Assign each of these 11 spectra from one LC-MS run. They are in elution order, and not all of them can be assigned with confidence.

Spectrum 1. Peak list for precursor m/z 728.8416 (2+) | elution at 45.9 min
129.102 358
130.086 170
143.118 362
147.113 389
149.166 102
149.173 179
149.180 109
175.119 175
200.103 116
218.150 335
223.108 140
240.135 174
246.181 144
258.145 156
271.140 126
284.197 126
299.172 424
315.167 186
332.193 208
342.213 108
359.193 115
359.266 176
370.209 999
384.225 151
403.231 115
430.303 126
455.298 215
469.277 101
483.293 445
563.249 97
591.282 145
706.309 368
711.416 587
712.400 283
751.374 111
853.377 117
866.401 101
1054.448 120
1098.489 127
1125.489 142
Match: unknown

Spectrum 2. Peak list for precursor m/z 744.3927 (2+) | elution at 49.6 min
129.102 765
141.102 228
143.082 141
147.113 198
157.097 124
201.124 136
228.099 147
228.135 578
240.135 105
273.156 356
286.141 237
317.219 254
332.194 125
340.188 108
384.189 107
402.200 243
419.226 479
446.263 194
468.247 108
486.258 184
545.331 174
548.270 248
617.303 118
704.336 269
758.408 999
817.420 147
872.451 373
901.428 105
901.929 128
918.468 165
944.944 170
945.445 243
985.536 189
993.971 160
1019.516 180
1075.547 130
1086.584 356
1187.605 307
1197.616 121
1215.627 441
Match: SK(+57.02)ETLNPLESGQK (confidence 35%); (+57.02)-SKETLNPLESGQK (confidence 30%); another sequence or form (confidence 35%)
Assigned peaks for the first candidate: 758.41 -> y_7 | 129.10 -> y_1-H2O | 228.14 -> internal-LN | 419.23 -> y_4 | 1215.63 -> y_11 | 872.45 -> y_8 | 273.16 -> b_2 | 1086.58 -> y_10 | 548.27 -> y_5 | 402.20 -> b_3 | 147.11 -> y_1 | 985.54 -> y_9 | 332.19 -> y_3 | 1197.62 -> y_11-H2O | 340.19 -> internal-PLE | 384.19 -> b_3-H2O

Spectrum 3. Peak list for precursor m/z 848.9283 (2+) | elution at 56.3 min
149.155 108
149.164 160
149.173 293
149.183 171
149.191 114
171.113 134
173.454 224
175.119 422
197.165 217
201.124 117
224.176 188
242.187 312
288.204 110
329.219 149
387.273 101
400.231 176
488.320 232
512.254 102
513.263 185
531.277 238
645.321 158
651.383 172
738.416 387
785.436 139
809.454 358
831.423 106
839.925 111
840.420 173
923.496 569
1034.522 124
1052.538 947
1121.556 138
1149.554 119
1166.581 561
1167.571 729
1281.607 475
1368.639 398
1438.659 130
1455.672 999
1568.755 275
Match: KLSSN(+0.98)NENASYTVLR (confidence 90%); KLSSNN(+0.98)ENASYTVLR (confidence 5%)
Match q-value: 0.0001
Source protein: FAD dependent oxidoreductase (fixC, D5REM2)
Assigned peaks for the first candidate: 1455.67 -> y_13 | 1052.54 -> y_9 | 923.50 -> y_8 | 1166.58 -> y_10 | 1281.61 -> y_11 | 175.12 -> y_1 | 1368.64 -> y_12 | 738.42 -> y_6 | 809.45 -> y_7 | 242.19 -> b_2 | 1568.76 -> y_14 | 531.28 -> b_5 | 488.32 -> y_4 | 224.18 -> b_2-H2O | 513.26 -> b_5-H2O | 840.42 -> parent-NH3++ | 651.38 -> y_5 | 645.32 -> b_6 | 329.22 -> b_3 | 1438.66 -> y_13-NH3 | 1034.52 -> y_9-H2O | 1149.55 -> y_10-NH3 | 201.12 -> internal-LS | 839.93 -> parent-H2O++ | 288.20 -> y_2 | 387.27 -> y_3

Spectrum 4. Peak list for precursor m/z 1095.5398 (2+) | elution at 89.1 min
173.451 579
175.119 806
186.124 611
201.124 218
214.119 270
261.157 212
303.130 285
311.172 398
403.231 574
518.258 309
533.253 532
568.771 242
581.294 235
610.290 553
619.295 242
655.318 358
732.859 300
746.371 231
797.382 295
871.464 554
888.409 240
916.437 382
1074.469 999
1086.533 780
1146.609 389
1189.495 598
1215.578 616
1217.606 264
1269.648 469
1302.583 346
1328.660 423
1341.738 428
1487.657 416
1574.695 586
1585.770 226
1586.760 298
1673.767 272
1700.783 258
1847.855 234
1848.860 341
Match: NVKFDEQLEGINFHDIDR at M+1 (confidence 99%)
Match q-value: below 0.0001
Source protein: Glutamine--fructose-6-phosphate aminotransferase [isomerizing] (glmS, Q8RG65)
Assigned peaks: 175.12 -> y_1 | 1086.53 -> y_9 | 1215.58 -> y_10 | 186.12 -> a_2 | 403.23 -> y_3 | 1328.66 -> y_11 | 916.44 -> y_7 | 655.32 -> y_5 | 1848.86 -> y_15 isotope | 518.26 -> y_4 | 1586.76 -> y_13 isotope | 214.12 -> b_2 | 1700.78 -> y_14 | 1847.86 -> y_15 | 1585.77 -> y_13

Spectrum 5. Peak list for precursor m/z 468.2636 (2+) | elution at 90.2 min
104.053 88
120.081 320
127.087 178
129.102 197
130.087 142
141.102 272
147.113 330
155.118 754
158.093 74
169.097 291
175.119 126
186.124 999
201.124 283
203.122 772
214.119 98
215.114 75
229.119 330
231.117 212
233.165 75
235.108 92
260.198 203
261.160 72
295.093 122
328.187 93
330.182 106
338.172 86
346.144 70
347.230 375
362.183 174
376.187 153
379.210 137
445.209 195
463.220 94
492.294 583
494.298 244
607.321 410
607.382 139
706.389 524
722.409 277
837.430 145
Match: NVDLFSLK (confidence 99%)
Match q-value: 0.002
Source protein: Phosphoribosylformylglycinamidine synthase (purL, D5RA32)
Assigned peaks: 186.12 -> a_2 | 347.23 -> y_3 | 147.11 -> y_1 | 120.08 -> immonium F | 722.41 -> y_6 | 494.30 -> y_4 | 260.20 -> y_2 | 129.10 -> y_1-H2O | 376.19 -> internal-DLF | 130.09 -> y_1-NH3 | 607.38 -> y_5 | 214.12 -> b_2 | 463.22 -> internal-DLFS | 328.19 -> internal-VDL

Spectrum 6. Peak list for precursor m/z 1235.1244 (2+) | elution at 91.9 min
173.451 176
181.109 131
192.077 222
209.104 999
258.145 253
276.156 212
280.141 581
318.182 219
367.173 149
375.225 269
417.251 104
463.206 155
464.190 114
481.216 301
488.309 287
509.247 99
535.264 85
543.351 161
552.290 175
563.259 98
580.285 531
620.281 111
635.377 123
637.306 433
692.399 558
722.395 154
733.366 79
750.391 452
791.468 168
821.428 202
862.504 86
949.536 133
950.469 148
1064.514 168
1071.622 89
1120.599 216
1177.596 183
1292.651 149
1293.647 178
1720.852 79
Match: AHASNVGIAENIGN(+0.98)GNSAVGFLVEK (confidence 95%)
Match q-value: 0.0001
Source protein: Phosphoglycerate kinase (pgk, Q8RFN7)
Assigned peaks: 209.10 -> b_2 | 280.14 -> b_3 | 692.40 -> y_6 | 580.29 -> b_6 | 750.39 -> b_8 | 637.31 -> b_7 | 481.22 -> b_5 | 488.31 -> y_4 | 375.23 -> y_3 | 258.15 -> y_2-H2O | 318.18 -> internal-GFL | 1120.60 -> y_11 | 276.16 -> y_2 | 821.43 -> b_9 | 1177.60 -> b_12 | 1293.65 -> y_13 isotope | 552.29 -> a_6 | 791.47 -> y_7 | 1064.51 -> b_11 | 463.21 -> b_5-H2O | 722.40 -> a_8 | 1292.65 -> y_13 | 367.17 -> b_4 | 950.47 -> b_10 | 949.54 -> y_9 | 181.11 -> a_2 | 635.38 -> y_5 | 464.19 -> b_5-NH3 | 620.28 -> b_7-NH3 | 417.25 -> internal-VGFL | 563.26 -> b_6-NH3 | 862.50 -> y_8 | 733.37 -> b_8-NH3

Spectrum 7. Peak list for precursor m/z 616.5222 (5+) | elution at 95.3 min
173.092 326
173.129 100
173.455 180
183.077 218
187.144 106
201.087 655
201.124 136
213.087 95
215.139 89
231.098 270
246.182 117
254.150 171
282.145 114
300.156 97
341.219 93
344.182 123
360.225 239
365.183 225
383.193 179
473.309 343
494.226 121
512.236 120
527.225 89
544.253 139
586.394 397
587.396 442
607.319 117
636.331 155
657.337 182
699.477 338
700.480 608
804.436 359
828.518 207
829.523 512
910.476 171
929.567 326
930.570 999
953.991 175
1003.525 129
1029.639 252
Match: PAFGGNLMATIVSPDHRPQMATVRPGVMK (confidence 60%); another sequence or form (confidence 40%)
Assigned peaks: 804.44 -> y_14++ | 657.34 -> b_7 | 953.99 -> y_17++ | 910.48 -> y_16++ | 636.33 -> y_17+++ | 544.25 -> b_6 | 1003.53 -> y_18++ | 607.32 -> y_16+++ | 527.23 -> b_6-NH3

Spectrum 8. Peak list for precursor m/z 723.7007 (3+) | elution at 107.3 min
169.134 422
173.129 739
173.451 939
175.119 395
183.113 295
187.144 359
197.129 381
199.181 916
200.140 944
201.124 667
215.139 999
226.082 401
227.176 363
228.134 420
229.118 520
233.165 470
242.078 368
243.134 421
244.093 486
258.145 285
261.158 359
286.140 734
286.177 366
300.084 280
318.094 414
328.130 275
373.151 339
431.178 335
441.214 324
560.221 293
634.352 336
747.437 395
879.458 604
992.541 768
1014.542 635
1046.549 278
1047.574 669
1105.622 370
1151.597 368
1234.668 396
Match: ENFIDSDIEIINFDEVKK at M+1 (confidence 90%)
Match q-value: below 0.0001
Source protein: Uncharacterized protein (HMPREF0397_1964, D5RFH9)
Assigned peaks: 992.54 -> y_8 | 879.46 -> y_7 | 244.09 -> b_2 | 226.08 -> b_2-H2O | 1234.67 -> y_10 | 1105.62 -> y_9 | 373.15 -> b_3-H2O

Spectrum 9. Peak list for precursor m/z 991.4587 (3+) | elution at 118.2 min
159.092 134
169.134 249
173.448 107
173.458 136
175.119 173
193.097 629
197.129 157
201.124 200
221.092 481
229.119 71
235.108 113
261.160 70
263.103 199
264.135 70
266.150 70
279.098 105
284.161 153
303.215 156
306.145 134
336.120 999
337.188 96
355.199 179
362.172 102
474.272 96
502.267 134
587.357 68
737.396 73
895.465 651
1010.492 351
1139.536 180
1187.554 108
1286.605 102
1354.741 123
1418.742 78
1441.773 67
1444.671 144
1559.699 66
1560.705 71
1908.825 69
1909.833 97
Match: GYDLPVSAFLGYEDGTFEN(+0.98)GTSAFEKR at M+1 (confidence 90%)
Assigned peaks: 336.12 -> b_3 | 895.47 -> y_8 | 193.10 -> a_2 | 221.09 -> b_2 | 1010.49 -> y_9 | 169.13 -> internal-PV-CO | 201.12 -> internal-DL-CO | 1139.54 -> y_10 | 355.20 -> internal-PVSA | 175.12 -> y_1 | 197.13 -> internal-PV | 303.22 -> y_2 | 284.16 -> internal-PVS | 1444.67 -> y_13 | 306.15 -> internal-SAF | 502.27 -> internal-PVSAF | 279.10 -> internal-YD | 1286.61 -> y_11 | 1909.83 -> y_17 isotope | 737.40 -> y_6 | 229.12 -> internal-DL | 1560.71 -> y_14 isotope | 266.15 -> internal-PVS-H2O | 261.16 -> internal-FL | 1908.83 -> y_17 | 1559.70 -> y_14

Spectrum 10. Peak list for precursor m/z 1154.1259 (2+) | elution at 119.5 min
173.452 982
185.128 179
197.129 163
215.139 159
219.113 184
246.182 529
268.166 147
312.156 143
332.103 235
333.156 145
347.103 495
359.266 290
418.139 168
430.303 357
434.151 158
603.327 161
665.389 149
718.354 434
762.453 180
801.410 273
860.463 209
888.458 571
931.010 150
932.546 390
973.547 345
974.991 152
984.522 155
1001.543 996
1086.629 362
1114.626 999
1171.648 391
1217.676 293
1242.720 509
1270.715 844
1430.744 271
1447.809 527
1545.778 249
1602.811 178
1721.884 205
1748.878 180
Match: AFLDRDGLILGVC(+57.02)NGFQALVK at M+1 (confidence 65%); AFLDRDGLILGVC(+57.02)N(+0.98)GFQALVK (confidence 35%)
Source protein: Phosphoribosylformylglycinamidine synthase (purL, D5RA32)
Assigned peaks for the first candidate: 1114.63 -> b_10 | 1001.54 -> b_9 | 1270.72 -> b_12 | 888.46 -> b_8 | 246.18 -> y_2 | 1242.72 -> a_12 | 718.35 -> b_6 | 1171.65 -> b_11 | 1086.63 -> a_10 | 430.30 -> y_4 | 973.55 -> a_9 | 359.27 -> y_3 | 801.41 -> b_15++ | 1430.74 -> b_13 | 332.10 -> internal-C(+57.02)NG | 860.46 -> a_8 | 219.11 -> b_2 | 1748.88 -> b_16 | 762.45 -> y_7 | 185.13 -> internal-AL | 603.33 -> b_5 | 984.52 -> b_9-NH3 | 333.16 -> internal-GFQ

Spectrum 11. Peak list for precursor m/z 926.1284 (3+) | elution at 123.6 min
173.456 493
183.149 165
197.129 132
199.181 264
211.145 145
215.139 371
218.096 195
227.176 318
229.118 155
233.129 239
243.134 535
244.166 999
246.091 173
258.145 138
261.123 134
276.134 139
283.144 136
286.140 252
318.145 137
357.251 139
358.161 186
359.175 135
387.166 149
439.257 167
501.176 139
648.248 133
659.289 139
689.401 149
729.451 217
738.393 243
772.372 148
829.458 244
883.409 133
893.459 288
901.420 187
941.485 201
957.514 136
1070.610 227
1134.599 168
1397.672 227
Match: ELLEDTAELGPYFYIQGM(+15.99)GQFLPK at M+1 (confidence 90%)
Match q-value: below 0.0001
Source protein: Peptidyl-prolyl cis-trans isomerase (slyD, D5RCP9)
Assigned peaks: 244.17 -> y_2 | 243.13 -> b_2 | 215.14 -> a_2 | 893.46 -> y_8 | 829.46 -> y_8-CH4SO | 901.42 -> b_8 | 358.16 -> internal-LED | 1134.60 -> y_10 | 689.40 -> y_6 | 772.37 -> b_7 | 357.25 -> y_3 | 318.15 -> internal-GPY | 957.51 -> y_9-CH4SO | 883.41 -> b_8-H2O

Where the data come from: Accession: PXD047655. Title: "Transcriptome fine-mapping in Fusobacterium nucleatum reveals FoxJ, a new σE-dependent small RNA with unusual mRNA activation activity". Organism: Fusobacterium nucleatum subsp. nucleatum ATCC 23726. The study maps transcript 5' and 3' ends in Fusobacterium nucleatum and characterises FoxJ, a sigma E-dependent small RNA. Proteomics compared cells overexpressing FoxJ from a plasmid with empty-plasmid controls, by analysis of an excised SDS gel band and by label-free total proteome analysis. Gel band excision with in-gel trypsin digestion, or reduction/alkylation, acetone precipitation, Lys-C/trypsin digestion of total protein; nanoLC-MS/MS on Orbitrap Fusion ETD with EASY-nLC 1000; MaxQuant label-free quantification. Experimental condition: strain: ATCC 23726; material: cells; genome: NZ_CP028109.1. The protein sample was treated with trypsin for digestion. Tandem mass spectra were obtained on Orbitrap Fusion by means of HCD fragmentation.